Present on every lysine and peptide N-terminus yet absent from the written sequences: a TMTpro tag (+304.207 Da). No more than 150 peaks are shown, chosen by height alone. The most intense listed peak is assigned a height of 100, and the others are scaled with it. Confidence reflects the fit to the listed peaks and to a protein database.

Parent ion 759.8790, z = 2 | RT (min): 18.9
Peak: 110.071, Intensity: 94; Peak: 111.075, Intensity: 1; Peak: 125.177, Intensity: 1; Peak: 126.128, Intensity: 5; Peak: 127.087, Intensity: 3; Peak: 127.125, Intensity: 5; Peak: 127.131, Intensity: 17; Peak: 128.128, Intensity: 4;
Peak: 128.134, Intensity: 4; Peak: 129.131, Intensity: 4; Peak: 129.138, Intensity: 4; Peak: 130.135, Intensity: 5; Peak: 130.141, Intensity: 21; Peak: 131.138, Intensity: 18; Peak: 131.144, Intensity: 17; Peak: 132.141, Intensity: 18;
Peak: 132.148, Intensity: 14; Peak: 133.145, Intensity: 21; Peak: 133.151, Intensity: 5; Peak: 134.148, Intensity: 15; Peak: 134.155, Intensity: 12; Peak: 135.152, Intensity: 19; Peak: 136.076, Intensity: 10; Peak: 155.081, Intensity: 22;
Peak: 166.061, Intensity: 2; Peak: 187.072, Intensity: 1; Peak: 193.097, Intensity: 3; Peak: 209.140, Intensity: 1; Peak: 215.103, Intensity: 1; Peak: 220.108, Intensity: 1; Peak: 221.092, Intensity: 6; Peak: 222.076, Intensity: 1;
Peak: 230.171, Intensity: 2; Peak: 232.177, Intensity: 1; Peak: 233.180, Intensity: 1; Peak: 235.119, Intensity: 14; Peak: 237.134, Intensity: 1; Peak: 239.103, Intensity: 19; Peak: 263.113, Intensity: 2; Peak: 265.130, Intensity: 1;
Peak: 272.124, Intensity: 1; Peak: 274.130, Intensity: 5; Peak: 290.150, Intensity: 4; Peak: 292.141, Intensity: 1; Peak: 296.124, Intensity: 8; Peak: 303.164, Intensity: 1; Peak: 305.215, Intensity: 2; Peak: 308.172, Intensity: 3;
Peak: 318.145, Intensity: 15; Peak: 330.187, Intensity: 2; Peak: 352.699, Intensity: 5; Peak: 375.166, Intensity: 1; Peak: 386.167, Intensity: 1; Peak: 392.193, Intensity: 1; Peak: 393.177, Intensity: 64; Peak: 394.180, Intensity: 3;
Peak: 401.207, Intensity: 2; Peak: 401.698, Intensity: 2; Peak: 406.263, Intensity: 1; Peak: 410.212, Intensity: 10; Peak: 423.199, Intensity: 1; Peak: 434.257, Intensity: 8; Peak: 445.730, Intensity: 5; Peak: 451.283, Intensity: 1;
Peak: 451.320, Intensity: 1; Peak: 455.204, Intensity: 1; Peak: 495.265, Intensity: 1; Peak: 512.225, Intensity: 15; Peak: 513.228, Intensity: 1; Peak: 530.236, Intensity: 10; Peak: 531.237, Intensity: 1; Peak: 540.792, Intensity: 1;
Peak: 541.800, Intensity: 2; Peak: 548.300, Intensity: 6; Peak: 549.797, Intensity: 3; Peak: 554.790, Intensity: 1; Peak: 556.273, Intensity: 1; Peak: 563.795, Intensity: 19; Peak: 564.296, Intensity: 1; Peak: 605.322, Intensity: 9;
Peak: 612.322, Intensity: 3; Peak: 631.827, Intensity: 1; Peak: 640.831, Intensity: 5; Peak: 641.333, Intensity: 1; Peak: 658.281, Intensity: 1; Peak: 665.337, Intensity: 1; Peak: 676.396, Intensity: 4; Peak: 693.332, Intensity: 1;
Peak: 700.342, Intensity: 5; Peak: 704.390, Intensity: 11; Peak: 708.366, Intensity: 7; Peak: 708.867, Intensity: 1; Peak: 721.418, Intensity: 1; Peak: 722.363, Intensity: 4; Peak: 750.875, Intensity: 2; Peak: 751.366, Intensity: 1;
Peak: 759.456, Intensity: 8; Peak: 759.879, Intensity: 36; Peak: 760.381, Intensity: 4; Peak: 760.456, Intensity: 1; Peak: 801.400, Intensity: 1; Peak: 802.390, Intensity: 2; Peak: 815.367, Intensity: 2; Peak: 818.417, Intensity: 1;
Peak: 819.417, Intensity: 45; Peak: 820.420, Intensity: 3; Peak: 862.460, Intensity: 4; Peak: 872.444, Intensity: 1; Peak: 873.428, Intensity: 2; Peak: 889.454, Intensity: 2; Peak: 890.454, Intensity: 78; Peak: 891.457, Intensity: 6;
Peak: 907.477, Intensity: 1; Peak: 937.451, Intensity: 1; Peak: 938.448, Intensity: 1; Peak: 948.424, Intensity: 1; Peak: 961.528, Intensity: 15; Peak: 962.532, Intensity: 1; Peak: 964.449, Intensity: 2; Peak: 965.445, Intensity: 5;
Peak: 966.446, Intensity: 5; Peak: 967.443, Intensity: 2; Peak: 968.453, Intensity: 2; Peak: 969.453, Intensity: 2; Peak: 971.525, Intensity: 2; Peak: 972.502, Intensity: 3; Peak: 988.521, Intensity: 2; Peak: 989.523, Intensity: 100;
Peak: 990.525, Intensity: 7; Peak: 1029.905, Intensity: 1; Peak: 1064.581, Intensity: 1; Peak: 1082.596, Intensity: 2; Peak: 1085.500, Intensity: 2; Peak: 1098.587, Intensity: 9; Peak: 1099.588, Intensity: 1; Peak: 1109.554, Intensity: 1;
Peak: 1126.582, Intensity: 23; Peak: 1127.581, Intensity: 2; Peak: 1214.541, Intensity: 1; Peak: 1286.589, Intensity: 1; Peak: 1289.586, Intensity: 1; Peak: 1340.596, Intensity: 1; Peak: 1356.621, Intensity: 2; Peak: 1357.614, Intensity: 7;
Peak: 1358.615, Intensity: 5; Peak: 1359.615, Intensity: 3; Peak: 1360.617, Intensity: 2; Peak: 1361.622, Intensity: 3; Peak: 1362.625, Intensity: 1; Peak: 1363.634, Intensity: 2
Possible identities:
- ENGVDAVHPGYG (0.99)
Mods: only the fixed ones
Molecular formula: C60[13C]7H100N16[15N]2O22
Theoretical neutral mass: 1517.7435 Da
Precursor error: -0.0 ppm
Bonds covered: 11 of 11
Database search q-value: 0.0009
Cleavage: one end was not made by the enzyme
Stretches of unproven order: none
Marked peaks:
110.071 imm(H)
111.075 imm(H) isotope
126.128 tag reporter
127.087 int PG-CO
127.125 tag reporter
127.131 tag reporter
128.128 tag reporter
128.134 tag reporter
129.131 tag reporter
129.138 tag reporter
130.135 tag reporter
130.141 tag reporter
131.138 tag reporter
131.144 tag reporter
132.141 tag reporter
132.148 tag reporter
133.145 tag reporter
133.151 tag reporter
134.148 tag reporter
134.155 tag reporter
135.152 tag reporter
136.076 imm(Y)
155.081 int PG
187.072 int DA
209.140 int VH-CO
215.103 int VD
221.092 y2-H2O
235.119 int HP
237.134 int VH
239.103 y2
272.124 int GVD
292.141 int HPG
296.124 y3
305.215 whole tag
308.172 int AVH
318.145 int PGY
375.166 y4-H2O
386.167 int NGVD
393.177 y4
394.180 y4 isotope
406.263 a1
423.199 int DAVH
434.257 b1
455.204 int HPGY
530.236 y5
531.237 y5 isotope
548.300 b2
554.790 b8-H2O++
563.795 b8++
564.296 b8++ isotope
605.322 b3
612.322 b9++
631.827 b10-H2O++
640.831 b10++
641.333 b10++ isotope
676.396 a4
700.342 y7
704.390 b4
722.363 b11++
750.875 parent-H2O++
751.366 parent-NH3++
759.879 parent++
760.381 parent++ isotope
801.400 b5-H2O
802.390 b5-NH3
815.367 y8
819.417 b5
820.420 b5 isotope
862.460 a6
872.444 b6-H2O
873.428 b6-NH3
890.454 b6
891.457 b6 isotope
961.528 a7
962.532 a7 isotope
972.502 b7-NH3
989.523 b7
990.525 b7 isotope
1085.500 y11
1098.587 a8
1099.588 a8 isotope
1109.554 b8-NH3
1126.582 b8
1127.581 b8 isotope

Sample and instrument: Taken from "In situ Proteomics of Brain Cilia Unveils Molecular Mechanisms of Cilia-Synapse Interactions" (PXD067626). The sample is from Mus musculus. Sample details: extract: streptavidin-enriched biotinylated proteins; fraction: fraction 2. Protein cleavage by trypsin. Frag. method: HCD.